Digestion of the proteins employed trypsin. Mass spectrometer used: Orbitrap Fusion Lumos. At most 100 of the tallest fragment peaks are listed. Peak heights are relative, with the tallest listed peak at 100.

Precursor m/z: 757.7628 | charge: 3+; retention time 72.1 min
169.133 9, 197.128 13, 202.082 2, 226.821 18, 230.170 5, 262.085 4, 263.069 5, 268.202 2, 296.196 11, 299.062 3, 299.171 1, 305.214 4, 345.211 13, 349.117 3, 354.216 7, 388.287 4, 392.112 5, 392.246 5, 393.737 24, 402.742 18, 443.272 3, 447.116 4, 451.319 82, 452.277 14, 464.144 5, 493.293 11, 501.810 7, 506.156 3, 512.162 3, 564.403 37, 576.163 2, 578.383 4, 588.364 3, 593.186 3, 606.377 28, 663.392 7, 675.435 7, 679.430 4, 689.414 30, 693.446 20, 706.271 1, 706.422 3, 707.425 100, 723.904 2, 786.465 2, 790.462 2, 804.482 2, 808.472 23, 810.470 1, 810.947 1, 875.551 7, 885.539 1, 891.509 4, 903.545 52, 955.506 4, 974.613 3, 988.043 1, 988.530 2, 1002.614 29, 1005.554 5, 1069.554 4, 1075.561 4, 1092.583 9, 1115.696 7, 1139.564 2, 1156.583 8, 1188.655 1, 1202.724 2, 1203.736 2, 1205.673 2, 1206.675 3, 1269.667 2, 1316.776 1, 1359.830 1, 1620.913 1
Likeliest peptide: [TMTpro]-STLTPVVISNM[Oxidation]DEIK[TMTpro] - secure, 99%
Monoisotopic mass: 2270.2689 Da; Error: -1.0 ppm; Intensity explained: 78%; Bonds covered: 14 of 14; Observed mass: 2270.267 Da; Order not fixed by the main ion series: none
Annotated peaks:
y1: 451.319
y2: 564.403
y3: 693.446
y4: 808.472
y5: 955.506
y6: 1069.554
y7: 1156.583
y8: 1269.667
b1: 392.246
b2: 493.293
b3: 606.377
b4: 707.425
b5: 804.482
b6: 903.545
b7: 1002.614
b8: 1115.696
b9: 1202.724
b10: 1316.776
y3-H2O: 675.435
y4-H2O: 790.462
y5-CH4SO: 891.509
y6-CH4SO: 1005.554
y7-CH4SO: 1092.583
y7-NH3: 1139.564
y8-CH4SO: 1205.673
b3-H2O: 588.364
b4-H2O: 689.414
b5-H2O: 786.465
b6-H2O: 885.539
a3: 578.383
a4: 679.430
a6: 875.551
a7: 974.613
PV-CO internal: 169.133
PV internal: 197.128
SN internal: 202.082
NM[Oxidation] internal: 262.085
M[Oxidation]D internal: 263.069
PVV internal: 296.196
SNM[Oxidation] internal: 349.117
M[Oxidation]DE internal: 392.112
SNM[Oxidation]D internal: 464.144
NM[Oxidation]DE internal: 506.156
intact tag: 305.214
b9 isotope: 1203.736